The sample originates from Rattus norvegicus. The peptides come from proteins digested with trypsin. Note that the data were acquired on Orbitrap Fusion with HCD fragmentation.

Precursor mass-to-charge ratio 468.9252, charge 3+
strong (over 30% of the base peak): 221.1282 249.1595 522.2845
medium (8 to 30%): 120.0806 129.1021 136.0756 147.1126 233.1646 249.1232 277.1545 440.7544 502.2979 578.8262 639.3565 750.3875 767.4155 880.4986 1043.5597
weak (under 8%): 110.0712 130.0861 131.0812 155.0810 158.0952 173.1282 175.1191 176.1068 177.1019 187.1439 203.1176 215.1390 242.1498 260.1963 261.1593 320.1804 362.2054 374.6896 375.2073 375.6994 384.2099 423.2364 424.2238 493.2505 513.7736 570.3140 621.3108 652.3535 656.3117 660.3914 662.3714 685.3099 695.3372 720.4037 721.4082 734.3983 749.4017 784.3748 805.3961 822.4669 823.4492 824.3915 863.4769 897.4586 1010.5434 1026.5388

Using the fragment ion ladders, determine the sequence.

Neutral precursor mass: 1403.754 Da, from m/z 468.9252 at charge 3+.

From the C-terminus, the y series, with water plus one proton (19.018) as its origin:
y1 147.1126: +128.0948 = K
y2 260.1963: +113.0837 = L/I
y4 502.2979: +242.1016 = a mass that would fit N + Q
y5 639.3565: +137.0586 = H
y6 767.4155: +128.0590 = Q
y7 880.4986: +113.0831 = L/I
y8 1043.5597: +163.0611 = Y
MH+ - last y ion: 361.20 = a stretch that the mass alone does not identify

b-ion ladder, read starting at the N-terminus, from a single proton (1.007):
b2 249.1232: +248.1159 = a mass that would fit F + T
b3 362.2054: +113.0822 = L/I

Reading, N- to C-terminus: [gap 248.1159]LYLQH[gap 242.1016]LK (unresolved stretches are given as masses). Mass does not tell L from I, so L stands for either.

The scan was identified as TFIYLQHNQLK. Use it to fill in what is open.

- TF: calculated 248.116, observed 248.1159
- NQ: calculated 242.102, observed 242.1016
Its calculated mass is 1403.756 Da, and the precursor gives 1403.754.

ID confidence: 99%
Peak identities:
  110.0712 immonium H
  120.0806 immonium F
  129.1021 y1-H2O
  130.0861 y1-NH3
  136.0756 immonium Y
  147.1126 y1
  221.1282 a2
  233.1646 internal FI-CO
  242.1498 internal LQ
  249.1232 b2
  249.1595 internal IY-CO
  260.1963 y2
  261.1593 internal FI
  277.1545 internal IY
  320.1804 y5^2
  362.2054 b3
  375.6994 y6-NH3^2
  384.2099 y6^2
  424.2238 internal FIY
  440.7544 y7^2
  493.2505 internal LQHN
  502.2979 y4
  513.7736 y8-NH3^2
  522.2845 y8^2
  570.3140 y9-NH3^2
  578.8262 y9^2
  639.3565 y5
  750.3875 y6-NH3
  767.4155 y6
  863.4769 y7-NH3
  880.4986 y7
  1026.5388 y8-NH3
  1043.5597 y8